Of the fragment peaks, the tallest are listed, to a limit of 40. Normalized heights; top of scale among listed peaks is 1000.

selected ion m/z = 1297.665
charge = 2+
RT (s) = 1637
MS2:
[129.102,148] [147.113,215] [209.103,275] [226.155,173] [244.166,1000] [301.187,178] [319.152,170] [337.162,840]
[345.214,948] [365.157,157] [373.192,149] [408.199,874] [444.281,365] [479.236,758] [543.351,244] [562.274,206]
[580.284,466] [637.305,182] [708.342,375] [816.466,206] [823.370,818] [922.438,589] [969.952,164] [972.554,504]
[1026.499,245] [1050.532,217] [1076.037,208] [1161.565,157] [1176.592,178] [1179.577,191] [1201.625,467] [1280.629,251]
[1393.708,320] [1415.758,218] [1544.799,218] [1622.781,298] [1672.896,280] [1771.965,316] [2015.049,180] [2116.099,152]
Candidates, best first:
- GFELVQNASMVVRAIGREQTSC(+71.04)K 35%
Measured neutral mass: 2593.315 Da
Explained peaks: {"y1-H2O": 129.102, "y1": 147.113, "y3": 408.199, "y5": 637.305, "y7": 922.438, "b11": 1176.592, "b16": 1672.896}

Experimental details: Digestion: trypsin. Spectra were recorded on Q Exactive HF using HCD fragmentation.